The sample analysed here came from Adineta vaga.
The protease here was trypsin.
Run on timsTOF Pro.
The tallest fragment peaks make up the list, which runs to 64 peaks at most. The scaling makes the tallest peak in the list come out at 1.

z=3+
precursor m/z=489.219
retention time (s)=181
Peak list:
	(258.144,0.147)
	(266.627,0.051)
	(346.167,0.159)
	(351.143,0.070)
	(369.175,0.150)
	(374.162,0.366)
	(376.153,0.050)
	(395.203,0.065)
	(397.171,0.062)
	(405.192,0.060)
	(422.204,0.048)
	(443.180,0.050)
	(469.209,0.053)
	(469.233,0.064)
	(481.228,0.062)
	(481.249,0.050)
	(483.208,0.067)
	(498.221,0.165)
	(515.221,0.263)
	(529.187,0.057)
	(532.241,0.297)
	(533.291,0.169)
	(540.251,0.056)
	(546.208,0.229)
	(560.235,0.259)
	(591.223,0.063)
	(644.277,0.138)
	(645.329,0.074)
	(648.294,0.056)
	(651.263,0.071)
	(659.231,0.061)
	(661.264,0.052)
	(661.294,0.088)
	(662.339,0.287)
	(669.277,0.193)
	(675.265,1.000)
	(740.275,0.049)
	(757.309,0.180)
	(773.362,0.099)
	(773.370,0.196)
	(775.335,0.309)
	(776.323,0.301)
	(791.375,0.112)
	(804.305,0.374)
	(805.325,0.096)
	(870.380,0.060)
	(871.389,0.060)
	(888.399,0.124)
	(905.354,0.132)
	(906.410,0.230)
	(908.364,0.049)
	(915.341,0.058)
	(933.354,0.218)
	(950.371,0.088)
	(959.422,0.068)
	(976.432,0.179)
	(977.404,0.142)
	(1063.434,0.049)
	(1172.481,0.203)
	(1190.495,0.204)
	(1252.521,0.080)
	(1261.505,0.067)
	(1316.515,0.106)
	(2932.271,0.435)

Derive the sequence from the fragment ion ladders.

With a charge of 3+, the precursor at m/z 489.219 amounts to 1464.635 Da as a neutral molecule.

y fragments, read from the C-terminus, starting with one water and one proton (19.018):
y? 405.192: +386.174 = residues not identified by this step
y? 533.291: +128.099 = K
y? 662.339: +129.048 = E
y? 791.375: +129.036 = E
y? 906.410: +115.035 = D
y? 1252.521: +346.111 = possibly C(+57.02) + W
What remains between the final y ion and the whole peptide (MH+)? 213.12 = possibly G + R, or N + V

In the b series, reading runs from the N-terminus and begins at a proton (1.007):
b? 374.162: +373.155 = residues not identified by this step
b? 560.235: +186.073 = W
b? 675.265: +115.030 = D
b? 804.305: +129.040 = E
b? 933.354: +129.049 = E
b? 1190.495: +257.141 = possibly E + K, or R + T
The last b ion falls 257.14 short of MH+ minus water, which corresponds to possibly E + K, or R + T

From b 374.162, y 1252.521 and the neutral mass: 160.03 = C(+57.02)
From b 1190.495, y 405.192 and the neutral mass: 129.04 = E

From these steps alone: [213.12 Da]C[Carbamidomethyl]WDEEKE[257.14 Da].

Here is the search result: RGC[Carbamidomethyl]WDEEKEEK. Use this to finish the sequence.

The gap of 213.12 is RG, calculated 213.123.
The gap of 257.14 is EK, calculated 257.138.
Total: 1464.630 Da calculated, 1464.635 Da from the precursor.

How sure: 99%
Ions assigned: 258.144 y2-H2O, 346.167 a3, 374.162 b3, 405.192 y3, 483.208 precursor-H2O^3, 532.241 a4, 533.291 y4, 560.235 b4, 651.263 b10-H2O^2, 662.339 y5, 675.265 b5, 773.370 y6-H2O, 791.375 y6, 804.305 b6, 888.399 y7-H2O, 905.354 a7, 906.410 y7, 915.341 b7-H2O, 933.354 b7, 1172.481 b9-H2O, 1190.495 b9, 1252.521 y9